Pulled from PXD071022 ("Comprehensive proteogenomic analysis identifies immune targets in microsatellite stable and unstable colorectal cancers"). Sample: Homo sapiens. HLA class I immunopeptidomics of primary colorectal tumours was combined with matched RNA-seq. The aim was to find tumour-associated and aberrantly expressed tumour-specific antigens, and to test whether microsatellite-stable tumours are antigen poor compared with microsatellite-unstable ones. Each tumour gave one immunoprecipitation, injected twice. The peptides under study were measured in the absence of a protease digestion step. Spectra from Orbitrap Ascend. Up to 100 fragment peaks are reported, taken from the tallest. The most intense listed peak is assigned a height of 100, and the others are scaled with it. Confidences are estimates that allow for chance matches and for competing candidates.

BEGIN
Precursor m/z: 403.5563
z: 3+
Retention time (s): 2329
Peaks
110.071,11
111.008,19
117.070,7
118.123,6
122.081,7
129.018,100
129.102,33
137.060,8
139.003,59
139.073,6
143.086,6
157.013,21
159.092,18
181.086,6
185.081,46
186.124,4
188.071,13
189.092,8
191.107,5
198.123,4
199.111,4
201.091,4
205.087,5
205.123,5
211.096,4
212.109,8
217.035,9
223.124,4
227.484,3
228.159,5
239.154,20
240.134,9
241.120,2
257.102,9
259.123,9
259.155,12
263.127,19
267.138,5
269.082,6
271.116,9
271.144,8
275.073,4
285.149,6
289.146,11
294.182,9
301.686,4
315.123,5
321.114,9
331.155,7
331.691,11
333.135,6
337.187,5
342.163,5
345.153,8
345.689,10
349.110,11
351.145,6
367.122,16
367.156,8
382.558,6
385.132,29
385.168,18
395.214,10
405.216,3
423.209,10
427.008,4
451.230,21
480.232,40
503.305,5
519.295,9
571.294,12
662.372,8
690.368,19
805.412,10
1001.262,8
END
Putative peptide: REHGPLPQKF (confident, 99%)
PTMs: none; Calculated monoisotopic mass: 1207.6462 Da; Precursor error: +0.7 ppm; Backbone bonds with an ion: 5 of 9
Ions assigned: 110.071 is Imm-H; 212.109 is b(3)^2; 289.146 is b(5)^2; 294.182 is y(2); 345.689 is b(6)^2; 395.214 is a(3); 405.216 is y(3)-17; 423.209 is b(3); 480.232 is b(4); 519.295 is y(4); 662.372 is a(6); 690.368 is b(6)